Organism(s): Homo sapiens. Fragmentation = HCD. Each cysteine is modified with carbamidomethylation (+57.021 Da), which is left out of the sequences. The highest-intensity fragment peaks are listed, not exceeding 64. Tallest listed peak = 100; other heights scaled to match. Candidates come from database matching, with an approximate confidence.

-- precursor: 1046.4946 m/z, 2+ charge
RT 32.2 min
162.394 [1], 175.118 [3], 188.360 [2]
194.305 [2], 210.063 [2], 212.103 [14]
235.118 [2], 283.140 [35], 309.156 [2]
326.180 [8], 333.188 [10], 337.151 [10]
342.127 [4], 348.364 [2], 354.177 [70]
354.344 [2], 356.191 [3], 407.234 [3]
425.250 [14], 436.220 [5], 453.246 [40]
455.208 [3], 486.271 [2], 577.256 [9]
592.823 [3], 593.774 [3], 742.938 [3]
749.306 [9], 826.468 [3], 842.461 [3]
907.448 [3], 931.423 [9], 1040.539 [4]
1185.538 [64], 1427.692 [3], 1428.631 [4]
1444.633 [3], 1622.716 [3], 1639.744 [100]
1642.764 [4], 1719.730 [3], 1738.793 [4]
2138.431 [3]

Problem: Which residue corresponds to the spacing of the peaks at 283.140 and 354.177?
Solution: Between the peaks lies a gap of 71.037, matching alanine (A), for which the residue mass is 71.037.

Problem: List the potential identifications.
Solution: PNAAVPDEIPPLEGDEDASR
How sure: 99%

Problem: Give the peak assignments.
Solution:
ion	m/z
y1	175.118
b2	212.103
b3	283.140
a4	326.180
y3	333.188
b4-17	337.151
internal PDE	342.127
b4	354.177
internal NAAV	356.191
a5	425.250
b5-17	436.220
b5	453.246
y5	577.256
y7	749.306
b9	907.448
y11	1185.538
y15-17	1622.716
y15	1639.744